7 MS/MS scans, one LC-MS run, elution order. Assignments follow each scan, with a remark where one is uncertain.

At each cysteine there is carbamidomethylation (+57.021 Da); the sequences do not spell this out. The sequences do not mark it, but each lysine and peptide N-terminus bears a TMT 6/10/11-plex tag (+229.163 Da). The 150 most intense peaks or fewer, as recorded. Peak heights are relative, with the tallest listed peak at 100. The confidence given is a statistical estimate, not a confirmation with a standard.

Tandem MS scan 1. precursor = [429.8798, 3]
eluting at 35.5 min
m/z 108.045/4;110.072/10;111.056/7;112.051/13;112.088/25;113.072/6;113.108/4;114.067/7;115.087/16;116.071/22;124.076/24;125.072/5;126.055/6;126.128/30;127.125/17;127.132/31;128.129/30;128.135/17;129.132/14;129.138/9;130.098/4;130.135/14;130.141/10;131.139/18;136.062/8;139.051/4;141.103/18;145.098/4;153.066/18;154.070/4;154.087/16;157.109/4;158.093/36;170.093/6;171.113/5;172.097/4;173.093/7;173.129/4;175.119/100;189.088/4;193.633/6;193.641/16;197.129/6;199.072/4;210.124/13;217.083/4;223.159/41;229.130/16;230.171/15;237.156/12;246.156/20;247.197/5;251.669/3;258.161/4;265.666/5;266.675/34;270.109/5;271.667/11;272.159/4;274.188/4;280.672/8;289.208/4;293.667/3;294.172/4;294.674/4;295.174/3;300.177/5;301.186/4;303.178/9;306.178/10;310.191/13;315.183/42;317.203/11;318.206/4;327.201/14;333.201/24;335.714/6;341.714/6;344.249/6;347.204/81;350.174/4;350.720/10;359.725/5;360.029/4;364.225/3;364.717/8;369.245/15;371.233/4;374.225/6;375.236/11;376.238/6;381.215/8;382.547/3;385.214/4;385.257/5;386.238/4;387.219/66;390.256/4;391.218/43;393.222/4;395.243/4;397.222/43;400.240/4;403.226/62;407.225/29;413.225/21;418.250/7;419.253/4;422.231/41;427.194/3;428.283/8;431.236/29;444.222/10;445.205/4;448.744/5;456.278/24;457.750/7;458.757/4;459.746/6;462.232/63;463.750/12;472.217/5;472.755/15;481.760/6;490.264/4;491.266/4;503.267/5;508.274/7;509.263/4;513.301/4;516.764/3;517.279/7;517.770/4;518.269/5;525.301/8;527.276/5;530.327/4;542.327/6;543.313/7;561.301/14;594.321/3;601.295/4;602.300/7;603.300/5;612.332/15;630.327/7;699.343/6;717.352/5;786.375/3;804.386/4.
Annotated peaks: 112.088 = Imm-R-NH3, 126.128 = reporter ion, 127.125 = reporter ion, 127.132 = reporter ion, 128.129 = reporter ion, 128.135 = reporter ion, 129.132 = reporter ion, 129.138 = reporter ion, 130.135 = reporter ion, 130.141 = reporter ion, 131.139 = reporter ion, 145.098 = int. TA-CO, 157.109 = y1-H2O, 158.093 = y1-NH3, 173.093 = int. TA, 175.119 = y1, 189.088 = int. DT-CO, 193.641 = b1 2+, 199.072 = int. DT-H2O, 217.083 = int. DT, 229.130 = y2-NH3, 230.171 = whole tag, 237.156 = b2 2+, 246.156 = y2, 271.667 = b3-H2O 2+, 272.159 = b3-NH3 2+, 280.672 = b3 2+, 315.183 = b4-H3PO4 2+, 347.204 = y3, 364.717 = b5-H3PO4 2+, 397.222 = prec-H3PO4 3+, 422.231 = b6-H3PO4 2+, 444.222 = y4-H2O, 445.205 = y4-NH3, 456.278 = b2-NH3, 462.232 = y4, 472.755 = b7-H3PO4 2+, 508.274 = b8-H3PO4 2+, 542.327 = b3-H2O, 543.313 = b3-NH3, 561.301 = y5, 630.327 = y6-H3PO4, 717.352 = y7-H3PO4, 804.386 = y8-H3PO4
Peptide call: RSSS(ph)VDTAR - leaning; or RSS(ph)SVDTAR - doubtful
Same sequence; the site is what is uncertain.
Taxon: Mus musculus

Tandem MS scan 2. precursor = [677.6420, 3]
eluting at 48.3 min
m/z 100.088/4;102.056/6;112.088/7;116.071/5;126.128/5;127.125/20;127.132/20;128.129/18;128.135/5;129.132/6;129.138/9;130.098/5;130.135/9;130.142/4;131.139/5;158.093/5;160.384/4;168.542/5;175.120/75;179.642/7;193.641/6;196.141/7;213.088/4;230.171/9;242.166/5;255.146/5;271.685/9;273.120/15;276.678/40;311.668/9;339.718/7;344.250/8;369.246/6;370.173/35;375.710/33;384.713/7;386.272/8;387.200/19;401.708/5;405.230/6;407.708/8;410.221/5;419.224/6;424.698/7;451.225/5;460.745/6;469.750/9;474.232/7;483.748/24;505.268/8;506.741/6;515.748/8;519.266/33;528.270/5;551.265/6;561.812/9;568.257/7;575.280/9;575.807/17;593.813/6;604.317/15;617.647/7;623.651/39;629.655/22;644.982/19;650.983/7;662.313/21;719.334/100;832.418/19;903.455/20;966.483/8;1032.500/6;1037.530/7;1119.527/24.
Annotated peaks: 102.056 = Imm-E, 112.088 = Imm-R-NH3, 126.128 = reporter ion, 127.125 = reporter ion, 127.132 = reporter ion, 128.129 = reporter ion, 128.135 = reporter ion, 129.132 = reporter ion, 129.138 = reporter ion, 130.135 = reporter ion, 130.142 = reporter ion, 131.139 = reporter ion, 158.093 = y1-NH3, 175.120 = y1, 193.641 = b1 2+, 213.088 = int. PD, 230.171 = whole tag, 242.166 = b2 2+, 273.120 = y2-NH3, 276.678 = b3-H3PO4 2+, 370.173 = y3-NH3, 386.272 = b1, 387.200 = y3, 407.708 = b5-H3PO4 2+, 451.225 = b6-H3PO4 2+, 474.232 = y4, 515.748 = b7-H3PO4 2+, 551.265 = b8-H3PO4 2+, 575.280 = y5, 644.982 = prec-H3PO4 3+, 662.313 = y6, 719.334 = y7, 832.418 = y8, 903.455 = y9, 1032.500 = y10, 1119.527 = y11
Peptide call: RPS(ph)M(ox)DSEALGSTSPDR - confident
Taxon: Mus musculus

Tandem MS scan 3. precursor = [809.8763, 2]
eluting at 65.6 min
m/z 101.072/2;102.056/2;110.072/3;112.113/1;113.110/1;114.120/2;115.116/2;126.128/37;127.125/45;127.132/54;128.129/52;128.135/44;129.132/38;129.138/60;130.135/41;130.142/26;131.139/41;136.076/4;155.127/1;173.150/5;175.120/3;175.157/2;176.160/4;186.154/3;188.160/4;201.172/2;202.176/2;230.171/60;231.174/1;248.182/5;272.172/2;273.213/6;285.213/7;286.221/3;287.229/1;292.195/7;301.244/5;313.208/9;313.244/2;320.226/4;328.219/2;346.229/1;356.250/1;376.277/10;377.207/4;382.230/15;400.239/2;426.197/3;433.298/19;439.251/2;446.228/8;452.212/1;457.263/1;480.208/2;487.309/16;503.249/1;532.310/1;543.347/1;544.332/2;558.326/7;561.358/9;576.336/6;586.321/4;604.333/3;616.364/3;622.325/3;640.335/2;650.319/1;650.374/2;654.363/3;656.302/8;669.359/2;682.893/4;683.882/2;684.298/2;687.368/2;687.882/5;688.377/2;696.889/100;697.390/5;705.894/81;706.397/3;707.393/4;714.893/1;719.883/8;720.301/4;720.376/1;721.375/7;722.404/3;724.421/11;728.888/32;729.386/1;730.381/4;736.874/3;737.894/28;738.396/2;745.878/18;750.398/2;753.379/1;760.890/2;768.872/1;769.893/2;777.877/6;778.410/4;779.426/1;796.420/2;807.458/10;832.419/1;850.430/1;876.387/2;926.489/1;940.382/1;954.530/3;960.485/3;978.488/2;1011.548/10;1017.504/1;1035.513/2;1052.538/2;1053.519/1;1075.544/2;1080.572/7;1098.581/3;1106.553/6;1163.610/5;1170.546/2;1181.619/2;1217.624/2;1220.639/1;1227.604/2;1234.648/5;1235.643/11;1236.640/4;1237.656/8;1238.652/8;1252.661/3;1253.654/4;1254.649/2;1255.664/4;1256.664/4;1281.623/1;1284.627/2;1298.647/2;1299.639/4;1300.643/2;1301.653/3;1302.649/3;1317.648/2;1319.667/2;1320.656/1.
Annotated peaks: 101.072 = Imm-Q, 126.128 = reporter ion, 127.125 = reporter ion, 127.132 = reporter ion, 128.129 = reporter ion, 128.135 = reporter ion, 129.132 = reporter ion, 129.138 = reporter ion, 130.135 = reporter ion, 130.142 = reporter ion, 131.139 = reporter ion, 136.076 = Imm-Y, 230.171 = whole tag, 231.174 = whole tag M+1, 376.277 = y1, 377.207 = b1, 433.298 = y2, 446.228 = b2-H3PO4, 480.208 = b2-CH4SO, 503.249 = b3-H3PO4, 543.347 = y3-H2O, 544.332 = y3-NH3, 561.358 = y3, 650.319 = b4-H3PO4, 684.298 = b4-CH4SO, 707.393 = y4-NH3, 724.421 = y4, 760.890 = prec-H3PO4 2+, 777.877 = prec-CH4SO 2+, 807.458 = y5-CH4SO, 954.530 = y6-CH4SO, 1011.548 = y7-CH4SO, 1075.544 = y7
Peptide call: M(ox)S(ph)GFM(ox)YQGK - fairly confident
Taxon: Mus musculus

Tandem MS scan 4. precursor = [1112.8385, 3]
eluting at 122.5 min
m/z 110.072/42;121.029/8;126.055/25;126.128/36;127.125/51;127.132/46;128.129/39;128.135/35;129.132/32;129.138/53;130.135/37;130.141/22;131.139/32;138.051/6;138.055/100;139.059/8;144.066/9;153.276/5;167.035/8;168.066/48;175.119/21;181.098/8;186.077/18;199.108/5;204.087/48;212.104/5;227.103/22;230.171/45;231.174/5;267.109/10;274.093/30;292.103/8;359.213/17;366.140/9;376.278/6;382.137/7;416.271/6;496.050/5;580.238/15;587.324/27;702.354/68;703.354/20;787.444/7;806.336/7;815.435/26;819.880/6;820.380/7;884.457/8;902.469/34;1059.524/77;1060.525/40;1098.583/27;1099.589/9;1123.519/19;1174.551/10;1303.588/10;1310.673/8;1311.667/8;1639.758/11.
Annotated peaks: 110.072 = Imm-H, 126.128 = reporter ion, 127.125 = reporter ion, 127.132 = reporter ion, 128.129 = reporter ion, 128.135 = reporter ion, 129.132 = reporter ion, 129.138 = reporter ion, 130.135 = reporter ion, 130.141 = reporter ion, 131.139 = reporter ion, 175.119 = y1, 230.171 = whole tag, 231.174 = whole tag M+1, 359.213 = b1, 382.137 = int. SLT(ph), 580.238 = int. PTHED, 587.324 = b3, 702.354 = b4, 703.354 = b4 M+1, 787.444 = a5, 815.435 = b5, 884.457 = b6-H2O, 902.469 = b6, 1059.524 = y9-CH4SO, 1060.525 = y9-CH4SO M+1, 1098.583 = b8-H3PO4, 1099.589 = b8-H3PO4 M+1, 1123.519 = y9, 1174.551 = y10-CH4SO, 1303.588 = y11-CH4SO, 1310.673 = b10-H3PO4, 1311.667 = b10-H3PO4 M+1
Peptide call: ELDDISLT(ph)PDPEPTHEDPNYLM(ox)ANER - tentative; or ELDDISLTPDPEPT(ph)HEDPNYLM(ox)ANER - doubtful
Same sequence; the site is what is uncertain.

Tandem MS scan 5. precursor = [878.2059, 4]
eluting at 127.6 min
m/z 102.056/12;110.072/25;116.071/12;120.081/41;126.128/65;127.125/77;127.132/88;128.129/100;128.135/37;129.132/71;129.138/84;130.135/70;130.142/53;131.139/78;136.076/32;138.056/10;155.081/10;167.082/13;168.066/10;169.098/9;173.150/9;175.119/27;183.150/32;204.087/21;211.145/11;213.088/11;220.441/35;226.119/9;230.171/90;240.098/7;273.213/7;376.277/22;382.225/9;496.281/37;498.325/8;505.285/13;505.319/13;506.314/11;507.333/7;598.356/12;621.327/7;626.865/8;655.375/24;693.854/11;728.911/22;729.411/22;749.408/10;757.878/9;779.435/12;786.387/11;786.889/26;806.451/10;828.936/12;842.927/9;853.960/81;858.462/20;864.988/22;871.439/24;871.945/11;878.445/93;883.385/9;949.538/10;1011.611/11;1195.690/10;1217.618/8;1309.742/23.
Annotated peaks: 102.056 = Imm-E, 120.081 = Imm-F, 126.128 = reporter ion, 127.125 = reporter ion, 127.132 = reporter ion, 128.129 = reporter ion, 128.135 = reporter ion, 129.132 = reporter ion, 129.138 = reporter ion, 130.135 = reporter ion, 130.142 = reporter ion, 131.139 = reporter ion, 136.076 = Imm-Y, 175.119 = y1, 230.171 = whole tag, 382.225 = b6-H3PO4 2+, 496.281 = b8-H3PO4 2+, 506.314 = y7 2+, 598.356 = y9 2+, 621.327 = b10-H3PO4 2+, 626.865 = y10 2+, 655.375 = y11 2+, 728.911 = y12 2+, 729.411 = y12 2+ M+1, 757.878 = b13-H3PO4 2+, 779.435 = y13 2+, 786.387 = b14-H3PO4 2+, 842.927 = b15-H3PO4 2+, 871.439 = b16-H3PO4 2+, 871.945 = b16-H3PO4 2+ M+1, 949.538 = y17 2+, 1011.611 = y7, 1195.690 = y9, 1309.742 = y11
Peptide call: GPRPGS(ph)LDYSSGEGLGLTFGGPSPGPVKER - fairly confident
Taxon: Mus musculus

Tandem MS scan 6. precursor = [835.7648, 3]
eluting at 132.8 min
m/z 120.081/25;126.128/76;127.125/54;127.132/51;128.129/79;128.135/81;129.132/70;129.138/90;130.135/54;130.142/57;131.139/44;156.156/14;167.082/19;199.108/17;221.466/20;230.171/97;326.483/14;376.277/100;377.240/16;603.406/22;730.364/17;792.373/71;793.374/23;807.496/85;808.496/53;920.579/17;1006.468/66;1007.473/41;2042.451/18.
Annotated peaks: 120.081 = Imm-F, 126.128 = reporter ion, 127.125 = reporter ion, 127.132 = reporter ion, 128.129 = reporter ion, 128.135 = reporter ion, 129.132 = reporter ion, 129.138 = reporter ion, 130.135 = reporter ion, 130.142 = reporter ion, 131.139 = reporter ion, 199.108 = int. PT, 230.171 = whole tag, 376.277 = y1, 377.240 = b1, 603.406 = y3, 792.373 = b5, 793.374 = b5 M+1, 807.496 = y5, 808.496 = y5 M+1, 920.579 = y6, 1006.468 = b7, 1007.473 = b7 M+1
Peptide call: FNGEDVDTIS(ph)PTLGFNIK - leaning; or FNGEDVDTISPT(ph)LGFNIK - doubtful; or FNGEDVDT(ph)ISPTLGFNIK - doubtful
Same sequence; the site is what is uncertain.
Taxon: Mus musculus

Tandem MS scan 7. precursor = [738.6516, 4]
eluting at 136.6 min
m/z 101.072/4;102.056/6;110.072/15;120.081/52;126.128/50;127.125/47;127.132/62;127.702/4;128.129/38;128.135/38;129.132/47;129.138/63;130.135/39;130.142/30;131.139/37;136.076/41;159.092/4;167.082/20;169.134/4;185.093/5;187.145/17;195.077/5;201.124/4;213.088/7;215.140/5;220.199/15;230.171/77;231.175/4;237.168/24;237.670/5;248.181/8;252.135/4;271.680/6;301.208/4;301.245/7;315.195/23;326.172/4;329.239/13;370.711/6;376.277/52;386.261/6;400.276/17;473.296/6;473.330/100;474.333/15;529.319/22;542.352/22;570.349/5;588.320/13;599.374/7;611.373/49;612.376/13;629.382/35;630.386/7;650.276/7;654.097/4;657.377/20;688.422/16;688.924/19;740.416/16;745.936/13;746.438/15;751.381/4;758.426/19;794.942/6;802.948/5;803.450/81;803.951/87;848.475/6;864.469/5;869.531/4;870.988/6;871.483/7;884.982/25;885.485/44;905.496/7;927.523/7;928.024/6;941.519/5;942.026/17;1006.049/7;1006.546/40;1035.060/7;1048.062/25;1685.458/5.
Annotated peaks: 101.072 = Imm-Q, 102.056 = Imm-E, 120.081 = Imm-F, 126.128 = reporter ion, 127.125 = reporter ion, 127.132 = reporter ion, 128.129 = reporter ion, 128.135 = reporter ion, 129.132 = reporter ion, 129.138 = reporter ion, 130.135 = reporter ion, 130.142 = reporter ion, 131.139 = reporter ion, 136.076 = Imm-Y, 187.145 = int. TL-CO, 201.124 = int. LS, 215.140 = int. TL, 230.171 = whole tag, 231.175 = whole tag M+1, 237.168 = y2 2+, 237.670 = y2 2+ M+1, 271.680 = y3-H3PO4 2+, 301.245 = a1, 315.195 = y4-H3PO4 2+, 329.239 = b1, 376.277 = y1, 400.276 = b2, 473.296 = int. KD, 473.330 = y2, 474.333 = y2 M+1, 529.319 = b3, 542.352 = y3-H3PO4, 588.320 = int. KDD, 629.382 = y4-H3PO4, 630.386 = y4-H3PO4 M+1, 657.377 = b4, 688.422 = b8 2+, 688.924 = b8 2+ M+1, 740.416 = b5-H2O, 745.936 = b9 2+, 746.438 = b9 2+ M+1, 751.381 = int. KDDY, 758.426 = b5, 794.942 = b10-NH3 2+, 803.450 = b10 2+, 803.951 = b10 2+ M+1, 884.982 = b11 2+, 885.485 = b11 2+ M+1, 905.496 = b6, 941.519 = b12 2+, 1006.049 = b13 2+, 1048.062 = b14-NH3 2+
Peptide call: VAEQTFIKDDYLETLSS(ph)PK - confident
Taxon: Mus musculus

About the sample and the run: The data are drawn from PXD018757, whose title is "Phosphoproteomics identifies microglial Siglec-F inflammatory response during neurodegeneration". The sample was obtained from Mus musculus. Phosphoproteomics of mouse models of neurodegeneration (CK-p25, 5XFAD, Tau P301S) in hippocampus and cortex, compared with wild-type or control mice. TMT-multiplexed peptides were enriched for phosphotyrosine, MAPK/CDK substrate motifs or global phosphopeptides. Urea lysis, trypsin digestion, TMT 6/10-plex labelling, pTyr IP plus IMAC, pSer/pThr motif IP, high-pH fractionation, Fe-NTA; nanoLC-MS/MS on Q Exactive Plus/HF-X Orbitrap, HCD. Sample conditions: method: TMT labelled, phosphopeptide enrichment, LC-MS/MS. Proteins were digested with trypsin. Peptide fragmentation: HCD.